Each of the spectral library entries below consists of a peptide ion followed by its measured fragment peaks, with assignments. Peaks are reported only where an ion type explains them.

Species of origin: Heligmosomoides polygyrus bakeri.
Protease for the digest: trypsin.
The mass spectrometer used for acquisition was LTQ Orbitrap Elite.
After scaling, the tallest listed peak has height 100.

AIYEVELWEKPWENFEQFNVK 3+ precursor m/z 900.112
1565.776 | 9 [y12]
1437.679 | 92 [y11]
1420.655 | 6 [y11-NH3]
1340.622 | 9 [y10]
1257.602 | 92 [y19++]
1249.099 | 8 [y19-NH3++]
1176.070 | 58 [y18++]
1167.062 | 12 [y18-H2O++]
1154.548 | 13 [y9]
1111.548 | 88 [y17++]
1103.033 | 8 [y17-NH3++]
1062.015 | 100 [y16++]
1053.007 | 19 [y16-H2O++]
1025.503 | 20 [y8]
997.494 | 63 [y15++]
988.977 | 7 [y15-NH3++]
940.952 | 91 [y14++]
932.436 | 12 [y14-NH3++]
911.463 | 12 [y7]
847.912 | 33 [y13++]
838.907 | 9 [y13-H2O++]
818.430 | 11 [b7]
783.392 | 52 [y12++]
774.879 | 7 [y12-NH3++]
764.395 | 20 [y6]
719.345 | 34 [y11++]
705.346 | 21 [b6]
635.355 | 13 [y5]
576.303 | 17 [b5]
558.252 | 10 [int. ELWE]
548.309 | 7 [a5]
521.225 | 16 [int. YEVE]
507.293 | 15 [y4]
477.234 | 50 [b4]
471.246 | 7 [int. EVEL]
449.240 | 12 [a4]
444.224 | 12 [int. WEK]
429.214 | 15 [int. ELW]
406.197 | 7 [int. IYE]
392.182 | 24 [int. YEV]
360.224 | 15 [y3]
358.161 | 8 [int. EVE]
348.192 | 35 [b3]
342.204 | 9 [int. VEL]
316.129 | 18 [int. WE]
300.170 | 7 [int. LW]
293.113 | 75 [int. YE]
265.118 | 24 [int. YE-CO]
246.181 | 8 [y2]
229.118 | 11 [int. EV]
185.128 | 52 [b2]
159.091 | 12 [imm(W)]
157.133 | 96 [a2]
147.112 | 9 [y1]
136.075 | 71 [imm(Y)]
129.101 | 24 [y1-H2O]
Certainty: 99%

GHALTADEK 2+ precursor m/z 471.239
795.364 | 4 [b8]
777.351 | 2 [b8-H2O]
767.369 | 1 [a8]
747.389 | 74 [y7]
729.380 | 4 [y7-H2O]
676.352 | 27 [y6]
666.321 | 22 [b7]
658.344 | 2 [y6-H2O]
648.311 | 3 [b7-H2O]
563.268 | 18 [y5]
551.292 | 4 [b6]
545.258 | 1 [y5-H2O]
533.284 | 3 [b6-H2O]
480.257 | 6 [b5]
462.221 | 11 [y4]
442.728 | 20 [y8++]
391.182 | 8 [y3]
379.209 | 12 [b4]
351.215 | 3 [a4]
288.119 | 4 [int. TAD]
286.174 | 3 [int. ALT]
276.155 | 41 [y2]
266.125 | 47 [b3]
258.145 | 34 [y2-H2O]
248.114 | 4 [b3-H2O]
245.077 | 1 [int. DE]
238.130 | 2 [a3]
209.103 | 2 [int. HA]
195.087 | 100 [b2]
185.128 | 1 [int. AL]
167.092 | 29 [a2]
147.112 | 16 [y1]
130.085 | 7 [y1-NH3]
129.101 | 14 [y1-H2O]
110.072 | 4 [imm(H)]
102.054 | 3 [imm(E)]
Certainty: 99%